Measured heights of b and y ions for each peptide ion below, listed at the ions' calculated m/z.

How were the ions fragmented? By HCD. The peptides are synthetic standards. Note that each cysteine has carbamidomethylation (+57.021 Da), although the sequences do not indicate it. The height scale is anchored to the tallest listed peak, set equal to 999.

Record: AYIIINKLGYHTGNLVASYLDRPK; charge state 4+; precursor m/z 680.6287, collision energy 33
-----
147.113:56 <y1+>
200.637:49 <y3++>
235.108:999 <b2+>
244.166:105 <y2+>
258.150:13 <y4++>
314.692:70 <y5++>
348.192:689 <b3+>
350.198:10 <y9+++>
396.224:135 <y6++>
400.267:240 <y3+>
439.740:163 <y7++>
461.276:268 <b4+>
475.259:146 <y8++>
515.294:461 <y4+>
524.283:17 <y14+++>
524.793:33 <y9++>
574.360:69 <b5+>
581.335:11 <y10++>
628.378:652 <y5+>
638.356:16 <y11++>
643.866:27 <b11++>
666.867:18 <y12++>
678.037:22 <y18+++>
688.403:20 <b6+>
716.052:106 <y19+++>
717.391:74 <y13++>
722.901:24 <b13++>
753.746:171 <y20+++>
779.922:460 <b14++>
785.920:80 <y14++>
791.441:505 <y6+>
829.136:102 <y22+++>
836.464:362 <b15++>
867.452:30 <y15++>
878.473:554 <y7+>
885.999:53 <b16++>
895.963:151 <y16++>
921.517:52 <b17++>
949.510:753 <y8+>
952.505:122 <y17++>
965.033:29 <b18++>
1016.552:52 <y18++>
1048.579:137 <y9+>
1073.574:95 <y19++>
1130.116:43 <y20++>
1275.706:17 <y11+>
1324.732:17 <y23++>
1332.727:40 <y12+>
1433.775:29 <y13+>
-----

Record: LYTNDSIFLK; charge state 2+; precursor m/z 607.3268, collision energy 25
-----
147.113:109 <y1+>
260.197:78 <y2+>
277.155:536 <b2+>
378.202:79 <b3+>
407.265:134 <y3+>
418.729:10 <y7++>
469.253:85 <y8++>
492.245:6 <b4+>
520.349:28 <y4+>
550.785:122 <y9++>
607.272:16 <b5+>
607.381:95 <y5+>
694.304:4 <b6+>
722.408:87 <y6+>
807.388:5 <b7+>
836.451:187 <y7+>
937.499:999 <y8+>
954.457:7 <b8+>
1067.541:3 <b9+>
1100.562:138 <y9+>
-----

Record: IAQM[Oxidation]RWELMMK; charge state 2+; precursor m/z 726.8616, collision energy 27
-----
147.113:932 <y1+>
278.153:999 <y2+>
409.194:437 <y3+>
466.226:125 <b7++>
522.278:463 <y4+>
522.768:635 <b8++>
588.289:260 <b9++>
616.324:113 <b5+>
634.801:389 <y9++>
670.320:310 <y10++>
931.445:733 <b7+>
1044.530:482 <b8+>
1175.570:859 <b9+>
1306.610:582 <b10+>
-----

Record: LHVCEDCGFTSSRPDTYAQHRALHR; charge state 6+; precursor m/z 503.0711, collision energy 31
-----
175.119:128 <y1+>
251.150:228 <b2+>
312.178:20 <y2+>
320.150:37 <b5++>
350.219:197 <b3+>
377.663:51 <b6++>
384.544:19 <y9+++>
395.233:35 <y6++>
459.262:38 <y7++>
494.781:143 <y8++>
510.249:141 <b4+>
569.964:308 <y14+++>
576.313:72 <y9++>
598.975:901 <y15+++>
632.658:999 <y16+++>
639.292:103 <b5+>
681.680:112 <y17+++>
684.350:26 <y11++>
700.688:168 <y18+++>
732.876:97 <y12++>
754.319:108 <b6+>
971.371:27 <b8+>
-----